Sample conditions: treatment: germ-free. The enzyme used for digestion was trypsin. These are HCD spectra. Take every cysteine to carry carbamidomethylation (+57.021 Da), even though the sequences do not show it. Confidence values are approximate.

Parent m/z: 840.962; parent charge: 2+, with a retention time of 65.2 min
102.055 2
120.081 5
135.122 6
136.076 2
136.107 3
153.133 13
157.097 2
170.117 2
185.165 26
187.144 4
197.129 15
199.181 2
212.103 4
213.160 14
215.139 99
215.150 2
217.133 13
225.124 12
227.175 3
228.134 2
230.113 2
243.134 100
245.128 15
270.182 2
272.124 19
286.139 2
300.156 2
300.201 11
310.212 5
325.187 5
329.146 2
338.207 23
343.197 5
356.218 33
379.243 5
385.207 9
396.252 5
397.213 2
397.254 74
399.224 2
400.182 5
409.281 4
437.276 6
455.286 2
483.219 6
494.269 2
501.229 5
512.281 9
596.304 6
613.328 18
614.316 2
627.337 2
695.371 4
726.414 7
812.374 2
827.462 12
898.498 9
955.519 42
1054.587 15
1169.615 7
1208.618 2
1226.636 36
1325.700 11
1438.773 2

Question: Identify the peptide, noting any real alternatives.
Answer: EILVGDVGATITDPFK(+6)
Confidence: very high, 99%

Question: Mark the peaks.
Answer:
- y1, 153.133
- y2, 300.201
- y3, 397.254
- y4, 512.281
- y5, 613.328
- y7, 827.462
- y8, 898.498
- y10, 1054.587
- y11, 1169.615
- y12, 1226.636
- y13, 1325.700
- b2, 243.134
- b3, 356.218
- b4, 455.286
- b6, 627.337
- y1-H2O, 135.122
- y1-NH3, 136.107
- y3-H2O, 379.243
- y4-H2O, 494.269
- y5-NH3, 596.304
- y12-H2O, 1208.618
- b2-H2O, 225.124
- b3-H2O, 338.207
- b4-H2O, 437.276
- a1, 102.055
- a2, 215.139
- int(VG), 157.097
- int(LV-CO), 185.165
- int(IL-CO), 199.181
- int(GAT-H2O), 212.103
- int(LV), 213.160
- int(PF-CO), 217.133
- int(IL), 227.175
- int(VGA), 228.134
- int(GAT), 230.113
- int(PF), 245.128
- int(LVG), 270.182
- int(VGD), 272.124
- int(GDVG), 329.146
- int(GATI), 343.197
- int(LVGD), 385.207
- immonium F, 120.081

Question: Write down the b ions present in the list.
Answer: b2, b3, b4 and b6.

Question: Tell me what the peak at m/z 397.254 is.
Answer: The peak at m/z 397.254 is assigned to y3, which represents the last 3 residues (PFK), charge 1+.

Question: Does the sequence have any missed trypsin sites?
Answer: The peptide contains none.